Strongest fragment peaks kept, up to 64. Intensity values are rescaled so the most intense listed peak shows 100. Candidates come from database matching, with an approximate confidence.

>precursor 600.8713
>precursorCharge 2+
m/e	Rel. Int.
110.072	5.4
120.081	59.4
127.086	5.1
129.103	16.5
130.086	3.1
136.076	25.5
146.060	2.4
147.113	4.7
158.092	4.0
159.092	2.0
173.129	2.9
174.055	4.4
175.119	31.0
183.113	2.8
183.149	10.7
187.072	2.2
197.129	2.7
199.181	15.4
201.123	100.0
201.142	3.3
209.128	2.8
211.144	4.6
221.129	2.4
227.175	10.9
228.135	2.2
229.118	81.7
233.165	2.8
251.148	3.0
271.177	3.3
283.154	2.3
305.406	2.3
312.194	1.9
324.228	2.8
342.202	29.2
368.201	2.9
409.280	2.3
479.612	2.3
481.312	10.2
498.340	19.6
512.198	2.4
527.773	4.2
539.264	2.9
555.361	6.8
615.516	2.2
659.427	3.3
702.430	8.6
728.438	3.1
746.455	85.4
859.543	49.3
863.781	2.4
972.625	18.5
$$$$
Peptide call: DILLFTPILR [high]
Modified residues: none; Molecular formula: C58H97N13O14; Error: +0.2 ppm; Intensity explained: 79%; Measured neutral mass: 1199.728 Da
Ions assigned: {"imm F": 120.081, "y1-NH3": 158.092, "y1": 175.119, "internal PI-CO": 183.149, "internal IL-CO": 199.181, "a2": 201.123, "internal PI": 211.144, "internal IL": 227.175, "b2": 229.118, "y2-NH3": 271.177, "internal TPI": 312.194, "internal PIL": 324.228, "b3": 342.202, "y4-NH3": 481.312, "y4": 498.340, "y6": 746.455, "y7": 859.543, "y8": 972.625}

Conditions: Species in the dataset: Spodoptera frugiperda and Trichoplusia ni. The sample: strain: Sf21; material: cells; extract: tryptic peptides, high pH reversed-phase prefractionated; method: MaxQuant Andromeda peak list, HCD FTMS. Proteins were cut into peptides with trypsin. The software merged each recognised isotope cluster into one peak at charge 1.